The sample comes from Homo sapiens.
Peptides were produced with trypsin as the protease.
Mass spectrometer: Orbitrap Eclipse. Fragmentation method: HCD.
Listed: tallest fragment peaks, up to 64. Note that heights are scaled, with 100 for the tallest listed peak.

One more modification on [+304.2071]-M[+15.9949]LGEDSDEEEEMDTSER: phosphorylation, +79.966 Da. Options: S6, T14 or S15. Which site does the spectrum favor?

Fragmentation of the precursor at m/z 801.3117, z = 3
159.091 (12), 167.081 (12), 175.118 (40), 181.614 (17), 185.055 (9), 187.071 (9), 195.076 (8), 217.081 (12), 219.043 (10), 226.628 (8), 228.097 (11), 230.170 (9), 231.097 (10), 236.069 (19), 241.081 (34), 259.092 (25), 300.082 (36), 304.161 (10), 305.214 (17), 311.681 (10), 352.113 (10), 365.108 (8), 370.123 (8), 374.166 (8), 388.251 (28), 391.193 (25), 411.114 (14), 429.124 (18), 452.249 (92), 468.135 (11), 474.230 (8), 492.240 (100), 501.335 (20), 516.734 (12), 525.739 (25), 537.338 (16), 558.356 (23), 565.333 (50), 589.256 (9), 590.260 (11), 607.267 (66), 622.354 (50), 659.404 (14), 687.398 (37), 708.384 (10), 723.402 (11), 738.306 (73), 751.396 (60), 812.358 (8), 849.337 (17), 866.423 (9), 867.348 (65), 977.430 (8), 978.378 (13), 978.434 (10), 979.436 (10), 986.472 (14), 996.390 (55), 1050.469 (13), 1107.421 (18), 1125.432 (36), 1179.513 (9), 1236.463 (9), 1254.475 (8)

Checked against y4 at 492.240, y5 at 607.267 and y6 at 738.306: S6 fits, no fit for T14. Agreement with y4 at 492.240, y5 at 607.267 and y6 at 738.306 is found for S6 but not for S15. Result: site S6, [+304.2071]-M[+15.9949]LGEDS[+79.9663]DEEEEMDTSER.

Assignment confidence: firm
Matched peaks: {"492.240": "y4", "452.249": "b1", "738.306": "y6", "607.267": "y5", "867.348": "y7", "751.396": "b4", "996.390": "y8", "565.333": "b2", "622.354": "b3", "175.118": "y1", "687.398": "b4-CH4SO", "1125.432": "y9", "241.081": "int(EE-H2O)", "391.193": "y3", "259.092": "int(EE)", "558.356": "b3-CH4SO", "501.335": "b2-CH4SO", "1107.421": "y9-H2O", "849.337": "y7-H2O", "305.214": "intact tag", "537.338": "a2", "978.378": "y8-H2O", "1050.469": "b7-H3PO4", "217.081": "int(DT)", "723.402": "a4", "304.161": "y2", "231.097": "int(EE-CO)", "866.423": "b5", "187.071": "int(GE)", "589.256": "y5-H2O", "1236.463": "y10-H2O", "1179.513": "b8-H3PO4", "1254.475": "y10", "474.230": "y4-H2O", "374.166": "y3-NH3"}